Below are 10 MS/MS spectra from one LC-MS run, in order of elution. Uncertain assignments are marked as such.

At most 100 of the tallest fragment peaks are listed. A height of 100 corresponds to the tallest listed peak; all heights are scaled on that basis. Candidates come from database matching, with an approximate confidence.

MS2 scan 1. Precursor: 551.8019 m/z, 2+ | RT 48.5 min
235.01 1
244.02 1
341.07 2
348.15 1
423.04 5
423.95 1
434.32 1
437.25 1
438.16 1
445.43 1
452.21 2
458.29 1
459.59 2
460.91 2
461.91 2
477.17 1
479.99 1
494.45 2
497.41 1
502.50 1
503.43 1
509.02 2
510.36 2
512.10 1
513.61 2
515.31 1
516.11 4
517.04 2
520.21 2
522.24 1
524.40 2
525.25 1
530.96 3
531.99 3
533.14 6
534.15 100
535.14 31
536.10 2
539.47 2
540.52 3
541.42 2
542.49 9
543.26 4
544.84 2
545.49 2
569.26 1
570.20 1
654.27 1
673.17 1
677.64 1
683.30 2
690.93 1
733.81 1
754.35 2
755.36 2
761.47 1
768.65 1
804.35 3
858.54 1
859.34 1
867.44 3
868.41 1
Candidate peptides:
1) SFLANPDLPK selected as M+1 70%
2) none of these 30%
Annotated peaks: b5-17 (516.11), b5-17 iso1 (517.04), b5 (533.14), prec-18^2 (542.49), y7 (754.35), y8 (867.44), y8 iso1 (868.41)

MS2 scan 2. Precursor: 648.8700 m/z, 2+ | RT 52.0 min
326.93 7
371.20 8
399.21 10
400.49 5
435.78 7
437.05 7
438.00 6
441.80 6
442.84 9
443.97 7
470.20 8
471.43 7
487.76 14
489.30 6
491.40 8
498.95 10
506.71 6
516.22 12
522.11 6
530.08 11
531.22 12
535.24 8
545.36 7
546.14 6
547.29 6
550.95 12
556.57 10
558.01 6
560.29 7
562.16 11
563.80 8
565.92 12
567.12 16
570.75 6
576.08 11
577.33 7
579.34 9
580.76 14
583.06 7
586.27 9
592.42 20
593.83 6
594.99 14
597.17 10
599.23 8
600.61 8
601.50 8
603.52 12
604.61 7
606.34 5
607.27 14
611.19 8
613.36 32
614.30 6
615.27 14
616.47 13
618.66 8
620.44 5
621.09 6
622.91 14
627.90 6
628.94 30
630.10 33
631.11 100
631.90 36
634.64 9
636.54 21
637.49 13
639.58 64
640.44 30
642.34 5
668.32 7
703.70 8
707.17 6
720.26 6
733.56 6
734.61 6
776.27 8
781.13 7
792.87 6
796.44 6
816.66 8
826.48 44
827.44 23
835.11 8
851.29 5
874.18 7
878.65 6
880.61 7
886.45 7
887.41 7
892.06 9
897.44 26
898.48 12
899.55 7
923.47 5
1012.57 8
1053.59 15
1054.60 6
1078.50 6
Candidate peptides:
1) LEGVAPVVNLER selected as M+1 99%
Annotated peaks: a4 (371.20), b4 (399.21), b5 (470.20), y9^2 (498.95), y4 (531.22), b6 (567.12), y5-17 (613.36), y5-17 iso1 (614.30), y5 (630.10), prec-18^2 (639.58), y7 (826.48), y7 iso1 (827.44), y8 (897.44), y8 iso1 (898.48), y10 (1053.59), y10 iso1 (1054.60)

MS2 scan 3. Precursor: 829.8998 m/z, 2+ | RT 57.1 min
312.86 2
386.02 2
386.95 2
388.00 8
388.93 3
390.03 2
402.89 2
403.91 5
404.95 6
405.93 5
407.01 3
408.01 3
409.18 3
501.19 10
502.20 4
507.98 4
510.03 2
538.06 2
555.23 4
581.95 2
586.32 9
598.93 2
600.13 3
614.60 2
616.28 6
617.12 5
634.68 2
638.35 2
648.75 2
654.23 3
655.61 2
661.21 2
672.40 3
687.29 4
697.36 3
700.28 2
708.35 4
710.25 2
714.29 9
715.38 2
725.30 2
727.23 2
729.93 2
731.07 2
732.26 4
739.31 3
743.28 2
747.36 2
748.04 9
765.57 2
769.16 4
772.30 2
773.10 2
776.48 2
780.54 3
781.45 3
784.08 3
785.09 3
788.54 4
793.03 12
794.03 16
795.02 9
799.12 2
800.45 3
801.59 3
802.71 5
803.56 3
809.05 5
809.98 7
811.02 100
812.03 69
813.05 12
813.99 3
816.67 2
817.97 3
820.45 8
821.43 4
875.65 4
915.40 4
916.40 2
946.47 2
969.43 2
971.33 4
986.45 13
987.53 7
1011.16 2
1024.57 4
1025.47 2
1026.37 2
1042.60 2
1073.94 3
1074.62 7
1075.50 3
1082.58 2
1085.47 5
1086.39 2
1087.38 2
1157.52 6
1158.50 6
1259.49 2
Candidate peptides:
1) EESNLVADLADPEQK selected as M+1 90%
Annotated peaks: y4 (501.19), y4 iso1 (502.20), b5-18 (555.23), y5 (616.28), b6-18 (654.23), b6 (672.40), y6 (687.29), b7-18 (725.30), b7 (743.28), y7 (800.45), y8 (915.40), y8 iso1 (916.40), b9 (971.33), y9 (986.45), y9 iso1 (987.53), b10 (1042.60), y10 (1085.47), y10 iso1 (1086.39), b11 (1157.52)

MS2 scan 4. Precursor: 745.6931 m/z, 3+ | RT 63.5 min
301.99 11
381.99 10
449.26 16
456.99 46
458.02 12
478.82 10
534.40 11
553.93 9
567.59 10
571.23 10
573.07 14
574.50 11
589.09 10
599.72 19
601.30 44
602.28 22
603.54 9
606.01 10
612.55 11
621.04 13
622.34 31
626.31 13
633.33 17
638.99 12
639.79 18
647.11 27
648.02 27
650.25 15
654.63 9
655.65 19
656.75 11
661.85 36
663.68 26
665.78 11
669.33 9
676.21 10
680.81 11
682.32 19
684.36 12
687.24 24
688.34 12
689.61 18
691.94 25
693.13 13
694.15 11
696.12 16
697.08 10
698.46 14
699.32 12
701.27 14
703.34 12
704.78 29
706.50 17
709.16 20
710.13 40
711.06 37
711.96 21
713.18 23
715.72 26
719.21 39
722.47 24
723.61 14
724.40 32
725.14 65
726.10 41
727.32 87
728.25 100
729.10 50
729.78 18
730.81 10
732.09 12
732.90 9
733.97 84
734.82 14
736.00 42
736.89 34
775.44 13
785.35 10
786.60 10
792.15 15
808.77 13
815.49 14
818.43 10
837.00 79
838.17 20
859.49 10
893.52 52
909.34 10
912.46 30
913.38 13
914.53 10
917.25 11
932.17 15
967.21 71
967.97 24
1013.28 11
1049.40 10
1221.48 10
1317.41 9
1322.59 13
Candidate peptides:
1) WDFISEEEGKTPDVPSEIR selected as M+1 99%
Annotated peaks: b2 (301.99), b3 (449.26), y8^2 (456.99), y10^2 (571.23), y5 (601.30), y5 iso1 (602.28), b11^2 (661.85), b12^2 (710.13), y7 (815.49), y15^2 (837.00), y16^2 (893.52), b16^2 (909.34), y8 (912.46), y8 iso1 (913.38), y17^2 (967.21), b10 (1221.48), b11 (1322.59)

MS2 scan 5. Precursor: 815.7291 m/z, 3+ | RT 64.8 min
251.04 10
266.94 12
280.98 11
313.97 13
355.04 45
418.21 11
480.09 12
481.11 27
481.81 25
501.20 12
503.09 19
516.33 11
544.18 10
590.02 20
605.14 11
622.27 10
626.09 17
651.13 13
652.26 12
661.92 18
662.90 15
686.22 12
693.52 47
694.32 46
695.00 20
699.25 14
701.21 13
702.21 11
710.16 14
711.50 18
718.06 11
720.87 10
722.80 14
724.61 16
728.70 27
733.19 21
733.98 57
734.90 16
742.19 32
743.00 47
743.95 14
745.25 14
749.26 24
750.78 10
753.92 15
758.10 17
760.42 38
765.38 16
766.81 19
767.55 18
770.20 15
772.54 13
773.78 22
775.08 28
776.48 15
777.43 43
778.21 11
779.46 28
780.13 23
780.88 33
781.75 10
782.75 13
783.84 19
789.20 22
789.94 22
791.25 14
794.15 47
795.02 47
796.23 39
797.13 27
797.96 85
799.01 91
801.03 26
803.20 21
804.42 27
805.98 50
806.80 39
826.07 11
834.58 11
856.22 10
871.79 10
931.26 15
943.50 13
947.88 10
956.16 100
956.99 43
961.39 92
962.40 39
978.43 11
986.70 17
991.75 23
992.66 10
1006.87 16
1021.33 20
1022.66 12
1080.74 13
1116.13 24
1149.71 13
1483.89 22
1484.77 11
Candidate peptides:
1) LDSFAPAPDKVNDLPSPFDGADR selected as M+1 99%
Annotated peaks: y4 (418.21), b14^2 (742.19), y7 (777.43), b15^2 (791.25), b16^2 (834.58), y16^2 (871.79), y18^2 (956.16), y9 (961.39), y9 iso1 (962.40), y19^2 (991.75), b14 (1483.89), b14 iso1 (1484.77)

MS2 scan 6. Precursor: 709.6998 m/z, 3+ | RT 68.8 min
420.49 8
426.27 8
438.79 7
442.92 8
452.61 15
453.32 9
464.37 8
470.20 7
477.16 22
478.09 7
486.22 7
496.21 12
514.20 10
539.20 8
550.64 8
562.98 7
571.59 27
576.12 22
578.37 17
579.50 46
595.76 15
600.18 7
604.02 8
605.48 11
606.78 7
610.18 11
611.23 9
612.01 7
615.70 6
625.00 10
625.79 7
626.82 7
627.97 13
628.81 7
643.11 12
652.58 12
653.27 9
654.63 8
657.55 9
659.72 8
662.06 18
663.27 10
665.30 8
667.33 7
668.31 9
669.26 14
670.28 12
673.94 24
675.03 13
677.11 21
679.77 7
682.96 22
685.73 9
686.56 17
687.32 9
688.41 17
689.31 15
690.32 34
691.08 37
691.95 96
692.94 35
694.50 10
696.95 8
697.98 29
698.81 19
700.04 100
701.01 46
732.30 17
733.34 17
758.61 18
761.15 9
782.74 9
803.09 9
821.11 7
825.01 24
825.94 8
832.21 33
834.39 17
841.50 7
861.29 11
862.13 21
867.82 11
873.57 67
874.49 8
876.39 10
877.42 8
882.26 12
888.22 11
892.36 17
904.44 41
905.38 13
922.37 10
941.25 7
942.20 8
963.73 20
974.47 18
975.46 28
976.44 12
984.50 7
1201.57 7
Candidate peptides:
1) TVYVFGSTEPQLLNVGGESK selected as M+2 85%
2) none of these 15%
Annotated peaks: y5 (477.16), y5 iso1 (478.09), y11^2 (571.59), y6 (576.12), b11^2 (605.48), b5 (610.18), b12^2 (662.06), b6 (667.33), y13^2 (686.56), y7 (690.32), y15^2 (758.61), b15^2 (825.01), y16^2 (832.21), b9 (984.50)

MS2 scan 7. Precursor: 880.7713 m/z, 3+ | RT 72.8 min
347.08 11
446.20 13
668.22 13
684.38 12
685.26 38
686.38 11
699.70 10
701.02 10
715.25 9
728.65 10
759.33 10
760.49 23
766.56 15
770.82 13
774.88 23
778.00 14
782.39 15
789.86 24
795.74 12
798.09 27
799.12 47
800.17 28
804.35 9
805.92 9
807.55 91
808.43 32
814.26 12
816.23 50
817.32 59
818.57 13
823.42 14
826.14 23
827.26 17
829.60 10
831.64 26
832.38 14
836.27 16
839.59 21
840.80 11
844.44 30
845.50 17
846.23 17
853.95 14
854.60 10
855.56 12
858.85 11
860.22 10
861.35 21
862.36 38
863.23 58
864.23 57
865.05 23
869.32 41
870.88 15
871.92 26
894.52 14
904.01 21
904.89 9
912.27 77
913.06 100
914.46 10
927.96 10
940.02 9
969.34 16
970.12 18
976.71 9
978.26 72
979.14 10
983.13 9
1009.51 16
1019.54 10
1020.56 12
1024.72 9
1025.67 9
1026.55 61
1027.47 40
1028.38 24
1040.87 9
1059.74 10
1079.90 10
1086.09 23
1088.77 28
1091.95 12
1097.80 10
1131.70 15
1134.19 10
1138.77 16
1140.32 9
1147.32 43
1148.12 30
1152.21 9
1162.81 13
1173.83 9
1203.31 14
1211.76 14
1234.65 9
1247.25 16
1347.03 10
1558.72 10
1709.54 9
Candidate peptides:
1) SAGQNQVMPLPGLGDEDLGNSIVEAK selected as M+1 99%
Annotated peaks: y3 (347.08), y4 (446.20), b7-17 (668.22), b7 (685.26), b7 iso1 (686.38), y16^2 (807.55), b8 (816.23), y8 (817.32), b17^2 or y17-17^2 (855.56), y18^2 or b18^2 (912.27), y19^2 (978.26), b10 (1026.55), b21^2 (1040.87), y21^2 (1091.95), b23^2 (1147.32), b24^2 (1211.76), b25^2 (1247.25)

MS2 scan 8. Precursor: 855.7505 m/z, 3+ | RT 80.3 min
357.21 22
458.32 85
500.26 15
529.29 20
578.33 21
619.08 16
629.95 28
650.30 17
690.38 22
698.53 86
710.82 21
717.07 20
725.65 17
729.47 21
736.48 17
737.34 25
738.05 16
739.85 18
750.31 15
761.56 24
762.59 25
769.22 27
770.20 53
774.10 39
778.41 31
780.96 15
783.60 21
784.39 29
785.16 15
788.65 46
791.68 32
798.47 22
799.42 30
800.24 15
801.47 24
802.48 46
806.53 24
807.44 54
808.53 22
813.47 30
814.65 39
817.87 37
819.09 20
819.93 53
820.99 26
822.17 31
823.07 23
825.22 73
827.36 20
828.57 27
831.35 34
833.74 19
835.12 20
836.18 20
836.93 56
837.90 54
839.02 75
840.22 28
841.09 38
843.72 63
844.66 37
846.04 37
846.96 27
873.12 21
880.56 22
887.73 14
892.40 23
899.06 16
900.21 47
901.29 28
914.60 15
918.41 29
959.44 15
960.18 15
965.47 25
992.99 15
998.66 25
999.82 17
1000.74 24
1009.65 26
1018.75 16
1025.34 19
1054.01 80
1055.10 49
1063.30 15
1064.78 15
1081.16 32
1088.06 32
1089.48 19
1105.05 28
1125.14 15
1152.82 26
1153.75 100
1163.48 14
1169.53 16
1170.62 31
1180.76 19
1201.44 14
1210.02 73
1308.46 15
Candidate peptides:
1) IASADC(+57.02)FLFGSPEYNYSIATPLK selected as M+1 90%
Annotated peaks: y3 (357.21), y4 or b5 (458.32), y5 (529.29), y12^2 or b13^2 (698.53), y7 (729.47), y14^2 (770.20), b15^2 (836.93), y15^2 (843.72), y8 (892.40), b16^2 (918.41), b18^2 (1018.75), b9 (1025.34), y18^2 or b19^2 (1054.01), y10 or b11 (1169.53), b22^2 (1210.02)

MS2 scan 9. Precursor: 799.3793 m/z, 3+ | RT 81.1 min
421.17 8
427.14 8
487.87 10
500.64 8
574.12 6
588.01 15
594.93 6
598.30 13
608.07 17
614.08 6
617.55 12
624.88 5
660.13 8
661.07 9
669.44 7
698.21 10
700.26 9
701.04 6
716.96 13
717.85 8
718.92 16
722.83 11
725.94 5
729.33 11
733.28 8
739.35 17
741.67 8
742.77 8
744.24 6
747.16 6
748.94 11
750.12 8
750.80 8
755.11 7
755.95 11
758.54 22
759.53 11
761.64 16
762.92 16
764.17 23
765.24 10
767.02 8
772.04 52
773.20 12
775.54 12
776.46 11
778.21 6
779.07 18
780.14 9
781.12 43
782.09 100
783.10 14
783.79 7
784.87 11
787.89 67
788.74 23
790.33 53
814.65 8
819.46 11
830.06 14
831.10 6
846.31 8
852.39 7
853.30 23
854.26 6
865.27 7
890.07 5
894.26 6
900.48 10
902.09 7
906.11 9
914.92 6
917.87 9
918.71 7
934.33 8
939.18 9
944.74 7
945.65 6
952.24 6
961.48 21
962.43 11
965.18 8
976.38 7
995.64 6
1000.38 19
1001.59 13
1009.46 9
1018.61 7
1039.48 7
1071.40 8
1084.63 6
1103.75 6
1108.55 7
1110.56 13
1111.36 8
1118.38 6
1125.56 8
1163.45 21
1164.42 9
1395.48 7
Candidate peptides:
1) FNIVSPGADMTVYFPYTETDK selected as M+1 65%
2) none of these 35%
Annotated peaks: y7^2 (427.14), b13^2 or b7-17 (698.21), b14-18^2 (762.92), b14^2 (772.04), y7 (853.30), y7 iso1 (854.26), b16^2 (902.09), y16^2 (917.87), y17^2 (961.48), y8 (1000.38), y9 (1163.45), y9 iso1 (1164.42), b13 (1395.48)

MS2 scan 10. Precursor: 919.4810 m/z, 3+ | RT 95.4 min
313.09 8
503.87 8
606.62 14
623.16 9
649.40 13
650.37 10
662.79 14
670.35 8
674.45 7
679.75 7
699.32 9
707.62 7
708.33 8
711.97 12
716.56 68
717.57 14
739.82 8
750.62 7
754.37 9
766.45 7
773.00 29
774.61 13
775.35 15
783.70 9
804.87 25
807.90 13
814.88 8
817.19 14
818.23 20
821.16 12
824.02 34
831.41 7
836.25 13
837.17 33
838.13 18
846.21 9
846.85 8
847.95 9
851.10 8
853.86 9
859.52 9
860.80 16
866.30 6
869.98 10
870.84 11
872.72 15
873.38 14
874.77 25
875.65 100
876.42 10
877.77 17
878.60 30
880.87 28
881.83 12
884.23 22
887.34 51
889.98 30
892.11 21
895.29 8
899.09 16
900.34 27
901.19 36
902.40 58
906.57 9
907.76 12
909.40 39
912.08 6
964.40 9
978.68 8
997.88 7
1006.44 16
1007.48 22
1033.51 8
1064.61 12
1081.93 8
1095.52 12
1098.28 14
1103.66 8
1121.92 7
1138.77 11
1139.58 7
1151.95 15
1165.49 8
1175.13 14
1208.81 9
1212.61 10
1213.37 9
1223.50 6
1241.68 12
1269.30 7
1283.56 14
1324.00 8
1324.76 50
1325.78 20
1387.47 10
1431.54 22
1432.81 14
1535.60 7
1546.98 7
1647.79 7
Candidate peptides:
1) VGAEANLEQWLLPTNLPFITTGENK selected as M+1 85%
2) none of these 15%
Annotated peaks: y9^2 (503.87), y6 (649.40), b12^2 (662.79), y13^2 (716.56), b8-18 (766.45), y14^2 (773.00), b16-18^2 (866.30), b16^2 (875.65), b9-17 (895.29), y8 (909.40), y9 (1006.44), b20-18^2 (1095.52), b12 (1324.76), b12 iso1 (1325.78), y13 (1431.54)

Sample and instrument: Proteins were subjected to digestion with trypsin. Fragmentation used: CID. Fragment m/z values are accurate only to about 0.5.